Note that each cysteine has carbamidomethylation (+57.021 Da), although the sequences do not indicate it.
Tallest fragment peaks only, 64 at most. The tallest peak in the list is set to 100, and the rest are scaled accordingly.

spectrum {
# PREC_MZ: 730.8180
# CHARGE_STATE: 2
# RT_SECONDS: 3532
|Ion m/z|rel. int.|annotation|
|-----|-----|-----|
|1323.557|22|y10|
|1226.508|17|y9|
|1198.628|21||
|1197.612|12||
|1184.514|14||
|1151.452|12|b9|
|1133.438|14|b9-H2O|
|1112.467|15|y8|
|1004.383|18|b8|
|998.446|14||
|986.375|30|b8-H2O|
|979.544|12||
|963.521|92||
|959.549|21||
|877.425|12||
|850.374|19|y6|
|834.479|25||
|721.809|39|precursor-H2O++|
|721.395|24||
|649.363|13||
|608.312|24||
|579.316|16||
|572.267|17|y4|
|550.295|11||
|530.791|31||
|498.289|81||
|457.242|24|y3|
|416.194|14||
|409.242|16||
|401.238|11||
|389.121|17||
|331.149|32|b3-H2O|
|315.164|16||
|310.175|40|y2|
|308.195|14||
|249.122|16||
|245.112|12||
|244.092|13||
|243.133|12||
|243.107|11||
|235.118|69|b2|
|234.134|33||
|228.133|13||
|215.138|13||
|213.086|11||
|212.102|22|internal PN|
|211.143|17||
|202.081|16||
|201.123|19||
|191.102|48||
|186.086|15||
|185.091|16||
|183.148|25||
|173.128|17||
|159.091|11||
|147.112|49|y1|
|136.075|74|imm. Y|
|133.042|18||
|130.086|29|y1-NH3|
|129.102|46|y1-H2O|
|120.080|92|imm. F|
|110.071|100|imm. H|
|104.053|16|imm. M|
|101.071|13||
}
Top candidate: HPNFDFMDFYK
Assignment confidence: 0.99
PTMs: none; Chemical formula: C70H89N15O18S; Theoretical neutral mass: 1459.6231 Da; Bonds covered: 8 of 10; From protein: Alanine--glyoxylate aminotransferase (LOC116301113, A0A6P8IH56); Observed mass: 1459.621 Da; Residues the ladder does not order: F4-D5, F6-M7

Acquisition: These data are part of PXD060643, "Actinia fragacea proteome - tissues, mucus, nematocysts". Organism of origin: Actinia fragacea. The sample: extract: SDT buffer protein extract, trypsin digest. Protease: trypsin. Mass spectrometer: Q Exactive HF. Fragmentation method: HCD.